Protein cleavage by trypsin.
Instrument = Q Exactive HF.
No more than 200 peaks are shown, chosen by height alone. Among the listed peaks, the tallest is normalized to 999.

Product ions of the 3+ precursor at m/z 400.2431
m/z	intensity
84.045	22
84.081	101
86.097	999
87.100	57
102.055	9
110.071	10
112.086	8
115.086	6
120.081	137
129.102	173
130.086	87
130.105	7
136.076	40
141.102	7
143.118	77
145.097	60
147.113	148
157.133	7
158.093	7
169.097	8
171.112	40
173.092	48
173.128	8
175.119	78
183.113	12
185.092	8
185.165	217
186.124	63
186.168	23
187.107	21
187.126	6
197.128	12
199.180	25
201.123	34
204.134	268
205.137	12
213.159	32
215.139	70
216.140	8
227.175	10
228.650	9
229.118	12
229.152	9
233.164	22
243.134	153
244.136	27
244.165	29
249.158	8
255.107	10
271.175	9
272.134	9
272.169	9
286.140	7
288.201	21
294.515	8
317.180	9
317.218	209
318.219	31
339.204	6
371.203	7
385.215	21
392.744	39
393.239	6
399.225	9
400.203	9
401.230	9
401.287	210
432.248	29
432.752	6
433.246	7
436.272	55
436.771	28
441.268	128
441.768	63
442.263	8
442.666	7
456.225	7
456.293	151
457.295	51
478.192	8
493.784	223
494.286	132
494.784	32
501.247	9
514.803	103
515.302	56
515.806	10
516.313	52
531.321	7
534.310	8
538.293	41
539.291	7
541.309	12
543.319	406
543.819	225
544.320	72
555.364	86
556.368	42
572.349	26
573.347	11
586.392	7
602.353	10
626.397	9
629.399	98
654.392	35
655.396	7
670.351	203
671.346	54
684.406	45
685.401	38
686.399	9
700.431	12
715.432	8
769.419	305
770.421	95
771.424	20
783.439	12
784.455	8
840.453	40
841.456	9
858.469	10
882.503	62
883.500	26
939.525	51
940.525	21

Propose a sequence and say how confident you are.
IVDRLGIDIGK
Estimated probability: 99%
Next best: none

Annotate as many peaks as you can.
84.081 imm. K-NH3
86.097 imm. L/I
87.100 imm. L/I M+1
112.086 imm. R-NH3
129.102 y(1)-H2O
130.086 y(1)-NH3
130.105 y(1)-H2O M+1
143.118 int. LG-CO
147.113 y(1)
171.112 int. LG
185.165 a(2)
186.124 y(2)-H2O
186.168 a(2) M+1
187.107 y(2)-NH3
187.126 y(2)-H2O M+1
201.123 int. ID-CO
204.134 y(2)
205.137 y(2) M+1
213.159 b(2)
229.118 int. ID
272.134 int. DR
286.140 int. GID
317.218 y(3)
318.219 y(3) M+1
371.203 int. VDR
399.225 int. LGID
432.248 y(4)
436.272 y(8)^2
436.771 y(8)^2 M+1
493.784 y(9)^2
494.286 y(9)^2 M+1
494.784 y(9)^2 M+2
534.310 y(10)-H2O^2
543.319 y(10)^2
543.819 y(10)^2 M+1
544.320 y(10)^2 M+2
602.353 y(6)
626.397 a(6)
654.392 b(6)
655.396 b(6) M+1
715.432 y(7)
882.503 b(8)
883.500 b(8) M+1

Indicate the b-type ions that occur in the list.
b2, b6 and b8.